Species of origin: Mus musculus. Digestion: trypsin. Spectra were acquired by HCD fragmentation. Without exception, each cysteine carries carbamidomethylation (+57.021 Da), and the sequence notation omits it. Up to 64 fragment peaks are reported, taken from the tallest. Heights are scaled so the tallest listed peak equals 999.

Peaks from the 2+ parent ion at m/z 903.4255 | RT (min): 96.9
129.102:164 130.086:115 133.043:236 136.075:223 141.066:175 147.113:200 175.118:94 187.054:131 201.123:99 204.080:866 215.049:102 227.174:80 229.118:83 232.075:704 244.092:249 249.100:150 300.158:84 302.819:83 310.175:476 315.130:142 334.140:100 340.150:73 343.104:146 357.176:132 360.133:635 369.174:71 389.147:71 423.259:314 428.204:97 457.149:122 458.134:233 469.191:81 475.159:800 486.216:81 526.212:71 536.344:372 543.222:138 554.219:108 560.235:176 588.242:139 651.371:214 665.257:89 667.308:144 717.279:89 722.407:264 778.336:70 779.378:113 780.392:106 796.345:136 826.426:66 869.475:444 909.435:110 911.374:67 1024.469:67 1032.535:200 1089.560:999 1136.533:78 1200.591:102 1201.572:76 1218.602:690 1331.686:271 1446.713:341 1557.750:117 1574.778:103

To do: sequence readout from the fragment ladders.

The precursor has m/z 903.4255 and charge 2+, which gives a neutral mass of 1804.836 Da.

y series, C-terminal end first, starting from the mass of water plus a proton (19.018):
y1 147.113: +128.095 = K
y2 310.175: +163.062 = Y
y3 423.259: +113.084 = L/I
y4 536.344: +113.085 = L/I
y5 651.371: +115.027 = D
y6 722.407: +71.036 = A
y7 869.475: +147.068 = F
y8 1032.535: +163.060 = Y
y9 1089.560: +57.025 = G
y10 1218.602: +129.042 = E
y11 1331.686: +113.084 = L/I
y12 1446.713: +115.027 = D
y13 1574.778: +128.065 = Q
Gap from the last y ion to MH+: 231.07 = a mass that would fit A + C(+57.02)

b series, N-terminal end first, starting from the mass of a proton (1.007):
b2 232.075: +231.068 = a mass that would fit A + C(+57.02)
b3 360.133: +128.058 = Q
b4 475.159: +115.026 = D
b5 588.242: +113.083 = L/I
b6 717.279: +129.037 = E

What the steps support is <231.068>QDLEGYFADLLYK; they leave the rest open. Leu and Ile weigh the same, so both are written L.

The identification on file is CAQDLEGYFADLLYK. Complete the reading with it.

231.068: C(cam)A, 231.068 by calculation
Whole peptide: calculated 1804.834 Da, measured 1804.836.

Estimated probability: 99%
Identified fragments: 147.113: y(1), 310.175: y(2), 423.259: y(3), 536.344: y(4), 651.371: y(5), 722.407: y(6), 869.475: y(7), 1032.535: y(8), 1089.560: y(9), 1218.602: y(10), 1331.686: y(11), 1446.713: y(12), 1574.778: y(13), 232.075: b(2), 360.133: b(3), 475.159: b(4), 588.242: b(5), 717.279: b(6), 129.102: y(1)-H2O, 130.086: y(1)-NH3, 1200.591: y(10)-H2O, 1201.572: y(10)-NH3, 1557.750: y(13)-NH3, 779.378: y(13)-NH3 2+, 343.104: b(3)-NH3, 457.149: b(4)-H2O, 458.134: b(4)-NH3, 133.043: a(1), 204.080: a(2), 201.123: internal-DL-CO, 227.174: internal-LL, 229.118: internal-DL, 244.092: internal-QD, 315.130: internal-AQD, 334.140: internal-FAD, 357.176: internal-QDL, 486.216: internal-QDLE, 136.075: imm Y